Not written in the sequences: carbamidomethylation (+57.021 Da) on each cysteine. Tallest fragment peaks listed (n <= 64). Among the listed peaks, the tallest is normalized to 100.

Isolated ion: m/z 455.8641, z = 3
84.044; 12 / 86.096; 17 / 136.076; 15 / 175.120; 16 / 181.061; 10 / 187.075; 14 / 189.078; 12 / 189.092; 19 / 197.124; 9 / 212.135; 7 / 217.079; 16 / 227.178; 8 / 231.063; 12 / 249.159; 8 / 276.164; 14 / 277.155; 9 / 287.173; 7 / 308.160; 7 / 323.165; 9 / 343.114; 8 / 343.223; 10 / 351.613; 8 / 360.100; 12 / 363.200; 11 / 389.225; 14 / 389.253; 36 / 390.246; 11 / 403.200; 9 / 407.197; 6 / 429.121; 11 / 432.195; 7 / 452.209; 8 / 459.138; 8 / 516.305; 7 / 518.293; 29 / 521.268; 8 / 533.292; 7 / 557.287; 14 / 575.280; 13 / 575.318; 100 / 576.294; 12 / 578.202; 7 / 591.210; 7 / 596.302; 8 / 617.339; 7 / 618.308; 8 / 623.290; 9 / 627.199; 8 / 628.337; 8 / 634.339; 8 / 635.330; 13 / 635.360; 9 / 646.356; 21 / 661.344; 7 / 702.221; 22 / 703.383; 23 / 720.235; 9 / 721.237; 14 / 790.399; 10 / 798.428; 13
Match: SEDDESGAGELTR [almost certain]
Elemental formula: C52H84N16O27 | Error: +0.9 ppm | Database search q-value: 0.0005 | Species: Homo sapiens | Observed mass: 1364.570 Da | Order not fixed by the main ion series: S1-E2, D3-E5
Marked peaks:
84.044; 12 E-H2O immonium / 86.096; 17 L/I immonium / 136.076; 15 ? / 175.120; 16 y1 / 181.061; 10 ? / 187.075; 14 ? / 189.078; 12 ? / 189.092; 19 ? / 197.124; 9 ? / 212.135; 7 ? / 217.079; 16 b2 / 227.178; 8 ? / 231.063; 12 DD internal / 249.159; 8 ? / 276.164; 14 y2 / 277.155; 9 ? / 287.173; 7 ? / 308.160; 7 ? / 323.165; 9 ? / 343.114; 8 ? / 343.223; 10 ? / 351.613; 8 ? / 360.100; 12 ? / 363.200; 11 ? / 389.225; 14 ? / 389.253; 36 y3 / 390.246; 11 ? / 403.200; 9 ? / 407.197; 6 ? / 429.121; 11 b4-H2O / 432.195; 7 ? / 452.209; 8 ? / 459.138; 8 ? / 516.305; 7 ? / 518.293; 29 y4 / 521.268; 8 ? / 533.292; 7 ? / 557.287; 14 ? / 575.280; 13 ? / 575.318; 100 y5 / 576.294; 12 ? / 578.202; 7 ? / 591.210; 7 ? / 596.302; 8 ? / 617.339; 7 ? / 618.308; 8 ? / 623.290; 9 ? / 627.199; 8 ? / 628.337; 8 y6-H2O / 634.339; 8 ? / 635.330; 13 ? / 635.360; 9 ? / 646.356; 21 y6 / 661.344; 7 ? / 702.221; 22 b7-H2O / 703.383; 23 y7 / 720.235; 9 b7 / 721.237; 14 ? / 790.399; 10 y8 / 798.428; 13 ?

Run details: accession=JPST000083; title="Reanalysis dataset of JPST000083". The sample analysed here came from Homo sapiens. Digestion of the proteins employed trypsin. The mass spectrometer was TripleTOF 5600.